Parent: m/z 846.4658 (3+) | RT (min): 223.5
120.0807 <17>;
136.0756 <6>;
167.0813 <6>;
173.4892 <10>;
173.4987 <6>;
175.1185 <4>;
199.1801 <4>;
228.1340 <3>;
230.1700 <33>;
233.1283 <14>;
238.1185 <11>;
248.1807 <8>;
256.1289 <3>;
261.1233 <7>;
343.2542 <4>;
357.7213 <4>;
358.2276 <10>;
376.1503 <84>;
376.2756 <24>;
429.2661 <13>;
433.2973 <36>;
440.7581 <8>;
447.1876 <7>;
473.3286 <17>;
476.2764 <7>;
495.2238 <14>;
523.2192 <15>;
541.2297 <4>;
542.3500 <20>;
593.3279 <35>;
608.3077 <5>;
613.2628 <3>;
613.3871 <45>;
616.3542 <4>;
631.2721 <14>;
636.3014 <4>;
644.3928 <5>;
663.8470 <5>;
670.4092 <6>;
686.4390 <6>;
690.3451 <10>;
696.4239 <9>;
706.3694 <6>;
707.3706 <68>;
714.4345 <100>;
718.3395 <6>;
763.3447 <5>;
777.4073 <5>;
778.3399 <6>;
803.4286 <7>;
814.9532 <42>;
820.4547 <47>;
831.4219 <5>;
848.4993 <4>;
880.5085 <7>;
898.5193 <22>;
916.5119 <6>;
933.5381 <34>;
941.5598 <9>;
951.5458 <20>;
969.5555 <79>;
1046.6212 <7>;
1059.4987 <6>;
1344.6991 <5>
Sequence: [TMT6plex]-QALATPSAPYDFILLNC[Carbamidomethyl]GK[TMT6plex] (99%)
Mods: a TMT 6/10/11-plex tag on the N-terminus, carbamidomethylation on C17 and a TMT 6/10/11-plex tag on K19; Monoisotopic mass: 2536.3765 Da; Precursor error: -0.4 ppm; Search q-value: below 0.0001; Measured neutral mass: 2536.376 Da; Order not shown by the fragments: P6-S7, P9-D11
What each peak is:
b(5) 714.43
int PYD 376.15
b(8) 969.56
y(4) 707.37
y(5) 820.45
b(4) 613.39
y(2) 433.30
y(3) 593.33
y(6) 933.54
cleaved tag 230.17
y(1) 376.28
b(7) 898.52
b(3) 542.35
b(8)-H2O 951.55
immonium F 120.08
int PYDF 523.22
int PSAPYD 631.27
int PY-CO 233.13
b(2) 429.27
int PSA-H2O 238.12
b(1) 358.23
y(4)-NH3 690.35
a(8) 941.56
b(5)-H2O 696.42
int PY 261.12
b(7)-H2O 880.51
int APYD 447.19
y(5)-NH3 803.43
y(7) 1046.62
a(5) 686.44
immonium Y 136.08
y(6)-NH3 916.51
b(11) 1344.70
int PYDFI 636.30
int LN 228.13
int PSA 256.13

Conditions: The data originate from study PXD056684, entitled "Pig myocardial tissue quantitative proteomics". Taxon: Sus scrofa domesticus. Sample conditions: strain: Large White; material: myocardial tissue. Digestion was done with trypsin. Spectra were acquired by HCD fragmentation; the instrument was Orbitrap Fusion.